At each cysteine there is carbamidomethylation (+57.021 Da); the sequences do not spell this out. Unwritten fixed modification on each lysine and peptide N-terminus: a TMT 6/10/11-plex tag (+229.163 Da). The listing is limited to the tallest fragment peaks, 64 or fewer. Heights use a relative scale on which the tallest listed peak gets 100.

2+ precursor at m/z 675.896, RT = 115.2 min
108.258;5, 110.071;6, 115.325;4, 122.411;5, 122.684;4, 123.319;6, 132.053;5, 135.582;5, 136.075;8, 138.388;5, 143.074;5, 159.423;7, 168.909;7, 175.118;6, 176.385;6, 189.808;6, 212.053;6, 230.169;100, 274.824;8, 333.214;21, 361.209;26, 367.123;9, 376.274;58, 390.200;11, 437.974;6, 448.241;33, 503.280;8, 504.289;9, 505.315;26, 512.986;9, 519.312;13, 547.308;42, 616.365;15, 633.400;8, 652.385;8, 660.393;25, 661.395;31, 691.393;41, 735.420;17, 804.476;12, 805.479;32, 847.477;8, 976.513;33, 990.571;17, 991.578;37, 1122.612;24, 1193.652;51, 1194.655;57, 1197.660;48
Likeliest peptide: MSVIWEK - almost certain
Modifications: only the fixed ones; Molecular formula: C57[13C]8H105N11[15N]2O15S; Share of listed intensity explained: 44%; Bond coverage: 6 of 6; Neutral mass: 1349.777 Da
Labelled peaks: 376.274 [y1], 505.315 [y2], 691.393 [y3], 804.476 [y4], 990.571 [y6], 361.209 [b1], 448.241 [b2], 547.308 [b3], 660.393 [b4], 333.214 [a1], 519.312 [a3], 230.169 [tag ion]

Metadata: organism=Felis catus. Conditions of this sample: material: kidney cortex. The proteins had been digested by trypsin. Mass spectrometer: Orbitrap Fusion Lumos.